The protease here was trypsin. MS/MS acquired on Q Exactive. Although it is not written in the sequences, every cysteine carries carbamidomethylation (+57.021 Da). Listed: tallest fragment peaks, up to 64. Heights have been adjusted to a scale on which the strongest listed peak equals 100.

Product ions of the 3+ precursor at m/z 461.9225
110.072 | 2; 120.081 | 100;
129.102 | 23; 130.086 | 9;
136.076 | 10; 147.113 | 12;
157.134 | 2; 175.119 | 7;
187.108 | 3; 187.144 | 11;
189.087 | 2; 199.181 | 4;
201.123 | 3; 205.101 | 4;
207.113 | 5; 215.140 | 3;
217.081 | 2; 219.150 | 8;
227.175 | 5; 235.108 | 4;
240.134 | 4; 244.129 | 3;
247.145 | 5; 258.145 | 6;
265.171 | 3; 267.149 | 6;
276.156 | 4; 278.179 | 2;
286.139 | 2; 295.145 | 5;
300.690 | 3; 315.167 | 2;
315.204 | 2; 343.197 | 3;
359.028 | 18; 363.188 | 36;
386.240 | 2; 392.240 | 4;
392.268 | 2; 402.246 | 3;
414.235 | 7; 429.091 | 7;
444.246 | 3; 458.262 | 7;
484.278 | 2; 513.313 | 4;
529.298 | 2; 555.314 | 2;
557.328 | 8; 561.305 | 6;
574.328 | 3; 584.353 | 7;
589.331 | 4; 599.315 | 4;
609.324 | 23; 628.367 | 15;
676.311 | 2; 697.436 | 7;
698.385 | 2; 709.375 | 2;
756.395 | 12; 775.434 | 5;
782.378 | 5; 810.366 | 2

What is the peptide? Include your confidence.
TLKDVAFFVSEK
P(correct): 0.99

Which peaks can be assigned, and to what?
{"F immonium": 120.08, "y1-H2O": 129.10, "y1-NH3": 130.09, "y1": 147.11, "VS internal": 187.11, "a2": 187.14, "SE-CO internal": 189.09, "b2": 215.14, "SE internal": 217.08, "FV-CO internal": 219.15, "KD internal": 244.13, "FV internal": 247.15, "y2-H2O": 258.15, "FF-CO internal": 267.15, "y2": 276.16, "DVA internal": 286.14, "FF internal": 295.15, "KDV internal": 343.20, "y3": 363.19, "KDVA internal": 414.24, "y4-H2O": 444.25, "b4": 458.26, "b5": 557.33, "y5": 609.32, "b6": 628.37, "y6": 756.40, "b7": 775.43}

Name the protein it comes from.
Lrp/AsnC family transcriptional regulator (FUT82_14695, A0AAE6IW75, Treponema phagedenis), residues 114 to 125 (not unique: other genes encoding it, 1).

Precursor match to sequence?
The theoretical value, m/z 461.9221, yields a relative error of +0.8 ppm.